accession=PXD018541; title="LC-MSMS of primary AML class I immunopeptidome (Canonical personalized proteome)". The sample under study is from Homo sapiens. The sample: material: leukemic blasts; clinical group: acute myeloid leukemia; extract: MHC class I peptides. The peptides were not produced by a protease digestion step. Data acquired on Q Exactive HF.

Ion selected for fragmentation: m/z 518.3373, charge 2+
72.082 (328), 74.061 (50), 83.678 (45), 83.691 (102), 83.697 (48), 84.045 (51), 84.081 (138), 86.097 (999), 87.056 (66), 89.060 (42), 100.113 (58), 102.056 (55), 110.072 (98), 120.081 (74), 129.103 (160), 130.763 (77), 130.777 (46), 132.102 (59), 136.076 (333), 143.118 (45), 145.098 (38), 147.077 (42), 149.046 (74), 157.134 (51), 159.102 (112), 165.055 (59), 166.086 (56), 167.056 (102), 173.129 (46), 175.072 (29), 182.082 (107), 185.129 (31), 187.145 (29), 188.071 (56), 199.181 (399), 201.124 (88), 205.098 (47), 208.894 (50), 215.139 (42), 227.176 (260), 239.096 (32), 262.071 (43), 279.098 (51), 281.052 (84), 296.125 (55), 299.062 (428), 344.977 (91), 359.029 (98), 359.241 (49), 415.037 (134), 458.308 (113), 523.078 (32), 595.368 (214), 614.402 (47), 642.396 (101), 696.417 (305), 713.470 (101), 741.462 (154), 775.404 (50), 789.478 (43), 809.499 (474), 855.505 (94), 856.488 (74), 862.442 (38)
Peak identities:
359.241	y(3)
458.308	y(4)
595.368	y(5)
696.417	y(6)
809.499	y(7)
227.176	b(2)
199.181	a(2)
187.145	internal LT-28
215.139	internal LT
72.082	imm(V)
74.061	imm(T)
86.097	imm(L/I)
110.072	imm(H)
Peptide call: IILTHVIRA 0.99
Mods: none
Calculated monoisotopic mass: 1034.6600 Da
Matched intensity: 45%
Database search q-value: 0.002
Taxon: Homo sapiens
Order not shown by the fragments: I7-A9